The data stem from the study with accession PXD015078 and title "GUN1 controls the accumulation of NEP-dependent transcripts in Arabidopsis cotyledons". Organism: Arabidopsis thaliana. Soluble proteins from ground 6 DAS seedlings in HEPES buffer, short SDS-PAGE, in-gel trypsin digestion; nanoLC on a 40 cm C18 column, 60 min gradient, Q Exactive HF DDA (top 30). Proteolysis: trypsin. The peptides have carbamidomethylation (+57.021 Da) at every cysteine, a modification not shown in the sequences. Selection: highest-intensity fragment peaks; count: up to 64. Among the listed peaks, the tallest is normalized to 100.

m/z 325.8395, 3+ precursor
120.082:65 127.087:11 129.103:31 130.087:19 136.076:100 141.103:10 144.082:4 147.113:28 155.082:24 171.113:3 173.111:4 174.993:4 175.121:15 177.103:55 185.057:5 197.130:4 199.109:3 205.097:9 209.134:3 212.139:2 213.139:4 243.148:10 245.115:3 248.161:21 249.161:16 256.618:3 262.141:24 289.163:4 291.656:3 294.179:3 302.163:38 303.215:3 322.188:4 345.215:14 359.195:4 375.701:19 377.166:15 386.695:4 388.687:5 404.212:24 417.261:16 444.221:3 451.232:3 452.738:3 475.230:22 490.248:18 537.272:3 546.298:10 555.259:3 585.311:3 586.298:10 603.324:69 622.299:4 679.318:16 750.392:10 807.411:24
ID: APGFGENRK (near certain)
Theoretical neutral mass: 974.4934 Da | Explained intensity: 58% | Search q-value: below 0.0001 | Observed mass: 974.497 Da
Assignments: 120.082 [imm(F)], 127.087 [int(PG-28)], 129.103 [y1-18], 130.087 [y1-17], 141.103 [a2], 147.113 [y1], 155.082 [int(PG)], 177.103 [int(GF-28)], 205.097 [int(GF)], 209.134 [y3^2+], 302.163 [y5^2+], 303.215 [y2], 375.701 [y6^2+], 404.212 [y7^2+], 417.261 [y3], 444.221 [y8-17^2+], 452.738 [y8^2+], 546.298 [y4], 585.311 [y5-18], 586.298 [y5-17], 603.324 [y5], 750.392 [y6], 807.411 [y7]